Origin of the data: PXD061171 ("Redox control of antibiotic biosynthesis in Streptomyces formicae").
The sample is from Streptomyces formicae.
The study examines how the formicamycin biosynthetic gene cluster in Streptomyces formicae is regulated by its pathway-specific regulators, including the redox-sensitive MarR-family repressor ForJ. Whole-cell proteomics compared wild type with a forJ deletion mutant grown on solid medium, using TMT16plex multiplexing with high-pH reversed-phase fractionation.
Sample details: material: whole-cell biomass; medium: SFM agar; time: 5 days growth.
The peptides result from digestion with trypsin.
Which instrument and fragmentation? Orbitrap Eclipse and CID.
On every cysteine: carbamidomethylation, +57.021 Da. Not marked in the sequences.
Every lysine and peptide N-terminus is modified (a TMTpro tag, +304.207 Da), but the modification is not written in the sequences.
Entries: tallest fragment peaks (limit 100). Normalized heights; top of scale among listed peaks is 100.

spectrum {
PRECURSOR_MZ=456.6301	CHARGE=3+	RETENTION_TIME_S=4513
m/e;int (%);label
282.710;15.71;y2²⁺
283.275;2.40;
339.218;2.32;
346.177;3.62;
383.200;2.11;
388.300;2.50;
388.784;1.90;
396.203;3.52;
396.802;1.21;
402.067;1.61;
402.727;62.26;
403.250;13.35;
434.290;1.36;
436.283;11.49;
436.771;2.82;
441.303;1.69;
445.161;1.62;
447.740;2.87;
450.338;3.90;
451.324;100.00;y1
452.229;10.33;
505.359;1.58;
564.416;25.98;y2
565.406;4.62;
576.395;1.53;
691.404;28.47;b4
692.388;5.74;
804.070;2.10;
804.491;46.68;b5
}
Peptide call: TVADLIK
Reliability: 55%
Other possibilities: another sequence or form (45%)